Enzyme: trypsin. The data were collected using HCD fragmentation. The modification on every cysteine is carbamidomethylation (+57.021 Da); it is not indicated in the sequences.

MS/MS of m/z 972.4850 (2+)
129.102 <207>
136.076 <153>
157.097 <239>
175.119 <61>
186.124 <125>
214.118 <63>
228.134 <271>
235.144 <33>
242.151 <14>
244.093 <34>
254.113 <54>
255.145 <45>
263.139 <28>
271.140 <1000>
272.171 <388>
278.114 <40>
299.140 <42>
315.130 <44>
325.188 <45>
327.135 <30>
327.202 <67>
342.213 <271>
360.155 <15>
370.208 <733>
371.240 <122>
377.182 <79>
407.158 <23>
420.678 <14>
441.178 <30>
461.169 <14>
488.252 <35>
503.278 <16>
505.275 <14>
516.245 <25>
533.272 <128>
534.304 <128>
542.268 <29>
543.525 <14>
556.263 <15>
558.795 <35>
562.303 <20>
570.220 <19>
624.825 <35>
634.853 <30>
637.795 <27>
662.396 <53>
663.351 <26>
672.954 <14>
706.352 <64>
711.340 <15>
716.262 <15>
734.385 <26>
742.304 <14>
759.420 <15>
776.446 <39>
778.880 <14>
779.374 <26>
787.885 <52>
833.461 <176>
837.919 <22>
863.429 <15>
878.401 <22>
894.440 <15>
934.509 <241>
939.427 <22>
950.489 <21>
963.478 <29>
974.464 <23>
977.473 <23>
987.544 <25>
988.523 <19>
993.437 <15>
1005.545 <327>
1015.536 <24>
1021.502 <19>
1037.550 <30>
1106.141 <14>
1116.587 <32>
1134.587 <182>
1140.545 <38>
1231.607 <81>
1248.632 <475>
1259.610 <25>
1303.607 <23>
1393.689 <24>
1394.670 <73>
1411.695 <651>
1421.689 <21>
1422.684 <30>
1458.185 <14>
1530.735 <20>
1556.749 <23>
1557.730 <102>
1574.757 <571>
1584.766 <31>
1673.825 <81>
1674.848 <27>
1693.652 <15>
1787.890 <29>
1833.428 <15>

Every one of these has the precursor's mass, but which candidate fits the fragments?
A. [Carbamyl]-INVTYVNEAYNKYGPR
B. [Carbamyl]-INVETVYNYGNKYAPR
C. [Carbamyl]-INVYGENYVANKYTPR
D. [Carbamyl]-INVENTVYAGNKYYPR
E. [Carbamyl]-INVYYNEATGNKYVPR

It is E, [Carbamyl]-INVYYNEATGNKYVPR. b and y ions matched in the spectrum: 11 for A, 10 for B, 13 for C, 10 for D and 24 for E.

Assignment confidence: very strong
Peak annotations: 129.102 a1, 136.076 immonium Y, 157.097 b1, 175.119 y1, 186.124 int NV-CO, 214.118 int NV, 235.144 int VY-CO, 244.093 int NE, 254.113 b2-NH3, 255.145 y2-NH3, 263.139 int VY, 271.140 b2, 272.171 y2, 278.114 int YN, 299.140 int YY-CO, 315.130 int NEA, 327.135 int YY, 342.213 a3, 370.208 b3, 371.240 y3, 377.182 int NVY, 407.158 int YNE, 441.178 int YYN, 503.278 y9 2+, 505.275 a4, 516.245 b4-NH3, 533.272 b4, 534.304 y4, 558.795 y10-H2O 2+, 570.220 int YYNE, 624.825 y11 2+, 662.396 y5, 706.352 y12 2+, 759.420 y6-NH3, 776.446 y6, 778.880 y13-H2O 2+, 779.374 y13-NH3 2+, 787.885 y13 2+, 833.461 y7, 894.440 y15 2+, 934.509 y8, 939.427 b7, 963.478 parent-H2O 2+, 987.544 y9-H2O, 988.523 y9-NH3, 993.437 b8-NH3, 1005.545 y9, 1116.587 y10-H2O, 1134.587 y10, 1231.607 y11-NH3, 1248.632 y11, 1393.689 y12-H2O, 1394.670 y12-NH3, 1411.695 y12, 1556.749 y13-H2O, 1557.730 y13-NH3, 1574.757 y13, 1673.825 y14